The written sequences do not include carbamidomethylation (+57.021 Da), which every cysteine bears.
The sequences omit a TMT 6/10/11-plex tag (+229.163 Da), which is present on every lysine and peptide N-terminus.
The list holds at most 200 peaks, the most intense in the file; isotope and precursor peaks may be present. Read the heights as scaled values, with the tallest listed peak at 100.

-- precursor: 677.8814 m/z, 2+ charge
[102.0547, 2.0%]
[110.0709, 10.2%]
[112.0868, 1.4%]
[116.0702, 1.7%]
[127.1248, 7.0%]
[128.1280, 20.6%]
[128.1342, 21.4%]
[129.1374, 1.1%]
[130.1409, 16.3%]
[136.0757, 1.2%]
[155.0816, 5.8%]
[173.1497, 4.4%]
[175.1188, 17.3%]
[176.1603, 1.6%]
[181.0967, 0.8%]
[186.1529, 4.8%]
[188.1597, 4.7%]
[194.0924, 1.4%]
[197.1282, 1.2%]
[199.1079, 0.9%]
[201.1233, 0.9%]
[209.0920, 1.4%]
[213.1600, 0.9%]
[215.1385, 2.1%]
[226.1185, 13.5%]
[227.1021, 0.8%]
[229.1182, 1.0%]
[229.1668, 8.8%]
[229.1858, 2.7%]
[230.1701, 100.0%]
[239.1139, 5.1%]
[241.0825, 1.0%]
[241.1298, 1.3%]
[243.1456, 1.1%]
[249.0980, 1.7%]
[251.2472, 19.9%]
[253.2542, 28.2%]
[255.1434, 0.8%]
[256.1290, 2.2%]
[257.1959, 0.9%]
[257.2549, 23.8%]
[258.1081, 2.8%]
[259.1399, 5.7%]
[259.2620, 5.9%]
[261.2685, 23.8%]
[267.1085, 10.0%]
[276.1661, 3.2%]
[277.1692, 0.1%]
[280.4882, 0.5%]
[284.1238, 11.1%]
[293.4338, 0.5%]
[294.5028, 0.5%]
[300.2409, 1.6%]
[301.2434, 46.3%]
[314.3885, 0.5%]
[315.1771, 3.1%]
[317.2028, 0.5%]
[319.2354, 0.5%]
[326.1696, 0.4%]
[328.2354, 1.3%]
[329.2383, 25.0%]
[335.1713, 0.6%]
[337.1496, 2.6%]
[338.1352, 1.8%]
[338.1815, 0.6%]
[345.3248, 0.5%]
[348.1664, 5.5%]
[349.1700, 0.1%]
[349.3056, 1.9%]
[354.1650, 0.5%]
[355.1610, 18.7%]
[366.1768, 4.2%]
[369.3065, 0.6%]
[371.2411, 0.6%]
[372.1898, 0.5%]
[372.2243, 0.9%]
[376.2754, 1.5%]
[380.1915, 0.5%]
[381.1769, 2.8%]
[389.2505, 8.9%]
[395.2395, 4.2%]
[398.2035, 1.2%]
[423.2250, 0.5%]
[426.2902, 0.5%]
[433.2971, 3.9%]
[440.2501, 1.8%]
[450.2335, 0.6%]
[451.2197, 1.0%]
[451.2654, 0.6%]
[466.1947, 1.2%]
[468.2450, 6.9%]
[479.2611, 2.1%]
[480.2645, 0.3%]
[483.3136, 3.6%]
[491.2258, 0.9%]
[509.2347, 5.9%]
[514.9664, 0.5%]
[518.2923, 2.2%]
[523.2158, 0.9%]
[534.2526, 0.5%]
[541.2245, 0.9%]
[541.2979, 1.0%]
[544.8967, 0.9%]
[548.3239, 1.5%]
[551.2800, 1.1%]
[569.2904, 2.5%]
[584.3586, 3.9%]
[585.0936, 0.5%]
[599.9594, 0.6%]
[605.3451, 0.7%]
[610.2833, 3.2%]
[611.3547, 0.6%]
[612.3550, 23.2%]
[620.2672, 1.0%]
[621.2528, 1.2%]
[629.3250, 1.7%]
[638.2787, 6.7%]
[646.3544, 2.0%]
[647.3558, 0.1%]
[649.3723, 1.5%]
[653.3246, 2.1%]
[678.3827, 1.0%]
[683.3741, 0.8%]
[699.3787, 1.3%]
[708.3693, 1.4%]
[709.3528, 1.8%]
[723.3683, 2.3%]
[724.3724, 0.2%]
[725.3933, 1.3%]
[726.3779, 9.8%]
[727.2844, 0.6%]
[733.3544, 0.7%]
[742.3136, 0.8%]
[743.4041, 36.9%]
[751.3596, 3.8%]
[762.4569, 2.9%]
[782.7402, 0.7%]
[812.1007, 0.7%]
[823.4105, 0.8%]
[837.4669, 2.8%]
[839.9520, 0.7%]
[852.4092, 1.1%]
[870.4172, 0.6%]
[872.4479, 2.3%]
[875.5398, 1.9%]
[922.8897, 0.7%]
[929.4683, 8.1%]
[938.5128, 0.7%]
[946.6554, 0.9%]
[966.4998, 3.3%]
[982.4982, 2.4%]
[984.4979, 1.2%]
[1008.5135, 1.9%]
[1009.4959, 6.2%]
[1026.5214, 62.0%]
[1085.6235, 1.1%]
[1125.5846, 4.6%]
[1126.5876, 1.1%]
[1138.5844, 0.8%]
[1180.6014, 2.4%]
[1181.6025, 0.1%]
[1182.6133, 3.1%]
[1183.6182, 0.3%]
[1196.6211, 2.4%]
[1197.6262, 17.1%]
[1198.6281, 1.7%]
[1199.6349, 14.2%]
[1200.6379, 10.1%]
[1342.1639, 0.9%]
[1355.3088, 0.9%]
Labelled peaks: 230.17: whole tag, 1026.52: y9, 301.24: a1, 743.40: y6, 329.24: b1, 612.36: b4, 128.13: tag reporter, 128.13: tag reporter, 355.16: internal EPQ, 175.12: y1, 130.14: tag reporter, 284.12: internal PGE, 726.38: y6-NH3, 389.25: y3, 929.47: y8, 127.12: tag reporter, 468.25: internal PQEL, 638.28: internal PGEPQE, 1009.50: y9-NH3, 509.23: internal PGEPQ, 259.14: y2-NH3, 584.36: a4, 483.31: b3, 966.50: b7, 276.17: y2, 837.47: b6, 381.18: internal PGEP, 337.15: internal EPQ-H2O, 569.29: internal PQELT, 872.45: y7, 518.29: y4, 102.05: immonium E, 646.35: y5, 1008.51: y9-H2O, 629.33: y5-NH3, 112.09: immonium R-NH3, 725.39: y6-H2O, 129.14: tag reporter, 372.22: y3-NH3, 938.51: a7, 371.24: y3-H2O, 426.29: b2, 647.36: y5 iso1, 277.17: y2 iso1
Top candidate: VPGEPQELTR
Match confidence: very strong, 99%
PTMs: only the fixed ones | Precursor error: +2.0 ppm | Bonds covered: 9 of 9 | Residues whose order the peaks leave open: none

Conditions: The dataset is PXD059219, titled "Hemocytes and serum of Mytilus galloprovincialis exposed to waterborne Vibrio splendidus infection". Organism(s): Mytilus galloprovincialis. Experimental condition: run type: fraction series; material: hemocytes; tmt mix: 5 control and 5 Vibrio splendidus infected pools; fraction: high pH fraction 3. The proteins underwent trypsin digestion. Source instrument: LTQ Orbitrap Elite.